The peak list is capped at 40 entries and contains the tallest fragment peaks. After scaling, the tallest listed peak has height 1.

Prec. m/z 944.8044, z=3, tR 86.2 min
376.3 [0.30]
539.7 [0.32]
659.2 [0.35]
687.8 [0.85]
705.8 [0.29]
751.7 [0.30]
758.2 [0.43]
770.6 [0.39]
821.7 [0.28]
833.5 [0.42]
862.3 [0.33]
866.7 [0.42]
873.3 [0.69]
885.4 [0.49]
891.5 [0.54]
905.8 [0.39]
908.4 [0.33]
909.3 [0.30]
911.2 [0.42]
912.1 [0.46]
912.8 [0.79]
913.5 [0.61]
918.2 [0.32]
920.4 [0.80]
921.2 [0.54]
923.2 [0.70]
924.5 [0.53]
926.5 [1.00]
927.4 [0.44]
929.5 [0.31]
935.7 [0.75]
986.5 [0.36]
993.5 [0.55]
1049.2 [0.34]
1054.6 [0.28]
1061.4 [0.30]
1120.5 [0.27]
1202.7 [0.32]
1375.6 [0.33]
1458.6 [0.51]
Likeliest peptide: [TMT6plex]-VGNPFELDTQQGPQVDK[Acetyl]EQFER (0.90)
Modifications: a TMT 6/10/11-plex tag on the N-terminus and acetylation on K17 | Formula: C121[13C]4H191N32[15N]O42 | Share of listed intensity explained: 29% | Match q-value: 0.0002 | Neutral mass: 2831.391 Da | Residues whose order the peaks leave open: V1-E6, P13-V15, D16-R22
Fragment matches: 687.8 -> y11^2, 751.7 -> y12^2, 758.2 -> b12^2, 866.7 -> y14^2, 873.3 -> b6, 920.4 -> b15^2, 986.5 -> b7, 993.5 -> y7, 1202.7 -> b9, 1458.6 -> b11

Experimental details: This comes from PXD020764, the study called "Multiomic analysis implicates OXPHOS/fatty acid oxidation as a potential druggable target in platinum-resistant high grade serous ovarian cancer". Material from Homo sapiens was analysed. Digested with trypsin. Recorded with CID fragmentation (instrument: Orbitrap Fusion). Fragment tolerance: 0.5 m/z.